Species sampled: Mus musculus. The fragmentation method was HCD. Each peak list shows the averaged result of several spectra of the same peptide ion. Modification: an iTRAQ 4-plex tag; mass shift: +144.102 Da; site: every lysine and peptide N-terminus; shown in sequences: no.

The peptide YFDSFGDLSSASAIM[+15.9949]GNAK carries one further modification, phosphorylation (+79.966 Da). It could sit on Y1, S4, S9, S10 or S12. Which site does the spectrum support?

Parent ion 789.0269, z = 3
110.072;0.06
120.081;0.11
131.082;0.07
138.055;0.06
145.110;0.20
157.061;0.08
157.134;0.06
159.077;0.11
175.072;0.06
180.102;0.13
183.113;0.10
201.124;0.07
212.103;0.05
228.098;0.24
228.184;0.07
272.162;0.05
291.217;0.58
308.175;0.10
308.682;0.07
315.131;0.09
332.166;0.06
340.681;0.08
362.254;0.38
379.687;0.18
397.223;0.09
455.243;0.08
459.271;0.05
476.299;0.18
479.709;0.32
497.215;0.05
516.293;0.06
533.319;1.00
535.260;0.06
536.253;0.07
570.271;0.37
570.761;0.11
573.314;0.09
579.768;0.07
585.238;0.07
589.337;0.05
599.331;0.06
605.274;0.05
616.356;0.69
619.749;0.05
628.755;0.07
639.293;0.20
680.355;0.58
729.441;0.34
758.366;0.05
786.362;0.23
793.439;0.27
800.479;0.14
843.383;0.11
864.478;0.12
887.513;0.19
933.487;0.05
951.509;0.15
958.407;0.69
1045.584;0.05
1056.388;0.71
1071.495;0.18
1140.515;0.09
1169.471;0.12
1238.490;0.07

ion(s): b1 at 308.175, b2 at 455.243 and b3 at 570.271 | fits: S4 | does not fit: Y1. Putting the modification on S4 matches b7 at 1056.388 and b8 at 1169.471; putting it on S9 does not. Take b7 at 1056.388 and b8 at 1169.471: this evidence fits S4 and not S10. S4 is the site: YFDS[+79.9663]FGDLSSASAIM[+15.9949]GNAK.

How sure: very high, 99%
Labelled peaks: 120.081 imm(F), 131.082 int SA-CO, 145.110 intact tag, 157.061 int SS-H2O, 159.077 int SA, 175.072 int SS, 183.113 int LS-H2O, 201.124 int LS, 272.162 int SAI, 291.217 y1, 308.175 b1, 308.682 y5-CH4SO++, 332.166 y5-NH3++, 340.681 y5++, 362.254 y2, 397.223 y6++, 455.243 b2, 459.271 y3-NH3, 476.299 y3, 516.293 y4-NH3, 533.319 y4, 570.271 b3, 616.356 y5-CH4SO, 639.293 b4-H3PO4, 680.355 y5, 729.441 y6-CH4SO, 786.362 b5-H3PO4, 793.439 y6, 800.479 y7-CH4SO, 843.383 b6-H3PO4, 864.478 y7, 887.513 y8-CH4SO, 951.509 y8, 958.407 b7-H3PO4, 1045.584 y10-CH4SO, 1056.388 b7, 1071.495 b8-H3PO4, 1169.471 b8, 1238.490 b9-H2O